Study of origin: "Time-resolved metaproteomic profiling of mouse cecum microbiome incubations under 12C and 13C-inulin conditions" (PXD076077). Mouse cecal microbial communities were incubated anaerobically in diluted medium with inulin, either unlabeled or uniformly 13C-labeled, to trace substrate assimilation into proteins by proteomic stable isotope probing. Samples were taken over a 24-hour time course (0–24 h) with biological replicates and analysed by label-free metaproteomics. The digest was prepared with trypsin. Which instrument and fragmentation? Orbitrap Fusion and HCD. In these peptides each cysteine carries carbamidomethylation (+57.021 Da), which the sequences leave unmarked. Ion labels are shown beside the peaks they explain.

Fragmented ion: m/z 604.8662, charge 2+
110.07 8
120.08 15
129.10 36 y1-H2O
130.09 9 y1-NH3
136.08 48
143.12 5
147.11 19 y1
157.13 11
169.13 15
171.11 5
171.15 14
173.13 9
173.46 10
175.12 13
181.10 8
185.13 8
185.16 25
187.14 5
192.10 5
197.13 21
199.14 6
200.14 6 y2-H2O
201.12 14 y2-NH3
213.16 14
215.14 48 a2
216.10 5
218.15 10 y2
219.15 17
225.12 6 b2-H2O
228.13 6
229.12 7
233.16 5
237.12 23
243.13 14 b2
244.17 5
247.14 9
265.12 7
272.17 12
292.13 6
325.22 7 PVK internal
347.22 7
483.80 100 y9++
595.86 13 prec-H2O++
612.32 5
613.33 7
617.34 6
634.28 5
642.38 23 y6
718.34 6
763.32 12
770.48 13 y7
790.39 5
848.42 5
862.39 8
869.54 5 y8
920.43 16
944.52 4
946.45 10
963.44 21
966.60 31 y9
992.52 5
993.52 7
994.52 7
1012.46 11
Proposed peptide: EIPVKPEVVAK
Est. probability: 99%
Could also be: n/a
Mods: none | Formula: C56H97N13O16 | Calculated monoisotopic mass: 1207.7176 Da | Backbone bonds with an ion: 6 of 10 | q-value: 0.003 | Observed mass: 1207.718 Da